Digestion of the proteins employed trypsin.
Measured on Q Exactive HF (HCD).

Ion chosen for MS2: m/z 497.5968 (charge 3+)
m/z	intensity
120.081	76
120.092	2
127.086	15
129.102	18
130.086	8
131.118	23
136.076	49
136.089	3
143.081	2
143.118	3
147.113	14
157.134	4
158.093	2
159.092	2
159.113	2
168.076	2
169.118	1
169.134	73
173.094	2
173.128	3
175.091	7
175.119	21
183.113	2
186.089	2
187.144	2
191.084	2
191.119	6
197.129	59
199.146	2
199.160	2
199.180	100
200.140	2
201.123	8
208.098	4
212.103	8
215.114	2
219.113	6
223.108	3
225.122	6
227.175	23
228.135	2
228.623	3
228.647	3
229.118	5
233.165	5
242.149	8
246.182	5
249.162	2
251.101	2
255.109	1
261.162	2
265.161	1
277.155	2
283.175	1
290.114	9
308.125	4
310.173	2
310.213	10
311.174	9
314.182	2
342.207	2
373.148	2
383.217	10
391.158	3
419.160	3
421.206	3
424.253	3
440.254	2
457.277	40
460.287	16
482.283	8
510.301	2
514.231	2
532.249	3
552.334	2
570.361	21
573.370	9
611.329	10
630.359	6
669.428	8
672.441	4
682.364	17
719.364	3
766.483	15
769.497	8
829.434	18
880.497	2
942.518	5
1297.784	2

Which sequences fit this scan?
LQGSYLFAEVAHR (99%)

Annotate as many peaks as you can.
120.081 [imm(F)], 136.076 [imm(Y)], 158.093 [y(1)-NH3], 175.119 [y(1)], 225.122 [b(2)-NH3], 242.149 [b(2)], 290.114 [internal-GSY-H2O], 308.125 [internal-GSY], 383.217 [y(3)], 421.206 [internal-GSYL], 482.283 [y(4)], 532.249 [b(5)-NH3], 611.329 [y(5)], 682.364 [y(6)], 829.434 [y(7)], 942.518 [y(8)]

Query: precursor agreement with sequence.
The deviation from the calculated m/z of 497.5965 is +0.5 ppm.

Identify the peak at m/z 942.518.
The ion at m/z 942.518 is y(8), corresponding to the last 8 residues (LFAEVAHR), charge 1+.

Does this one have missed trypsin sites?
No.